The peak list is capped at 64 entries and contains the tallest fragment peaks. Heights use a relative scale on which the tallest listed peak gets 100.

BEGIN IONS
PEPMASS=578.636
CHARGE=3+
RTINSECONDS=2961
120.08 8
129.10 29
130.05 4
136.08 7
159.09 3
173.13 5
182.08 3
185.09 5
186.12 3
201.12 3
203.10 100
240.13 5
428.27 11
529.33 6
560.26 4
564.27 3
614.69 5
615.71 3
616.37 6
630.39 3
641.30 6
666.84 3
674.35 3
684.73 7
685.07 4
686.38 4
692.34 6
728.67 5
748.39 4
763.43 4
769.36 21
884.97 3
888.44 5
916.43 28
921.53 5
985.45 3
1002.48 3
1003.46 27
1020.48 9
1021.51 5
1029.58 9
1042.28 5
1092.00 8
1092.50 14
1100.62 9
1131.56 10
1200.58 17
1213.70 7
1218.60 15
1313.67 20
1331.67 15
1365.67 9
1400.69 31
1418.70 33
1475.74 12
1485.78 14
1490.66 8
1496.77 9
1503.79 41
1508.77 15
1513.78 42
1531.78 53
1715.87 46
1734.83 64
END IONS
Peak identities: y(2) 203.10; b(13) 1531.78; b(13)-H2O 1513.78; a(13) 1503.79; b(12) 1418.70; b(12)-H2O 1400.69; b(7) 916.43; b(8) 1003.46; b(6) 769.36; b(11)-H2O 1313.67; b(10)-H2O 1200.58; b(11) 1331.67; b(9) 1131.56; immonium F 120.08; immonium Y 136.08; b(5) 641.30; a(7) 888.44; int(SI-CO) 173.13; y(2)-H2O 185.09; int(SI) 201.12; b(8)-H2O 985.45
Proposed sequence: FSRSYQFSKSISLPS, confident, 99%
Mods: none | Chemical formula: C79H120N20O24 | Calculated mass: 1732.8784 Da | Intensity explained: 55% | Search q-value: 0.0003 | Source protein: Apolipoprotein B (APOB, E1BNR0) | Protein's organism: Bos taurus | Observed mass: 1732.886 Da

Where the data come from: Source organism: Bos taurus. Measurement was carried out with no protease digestion.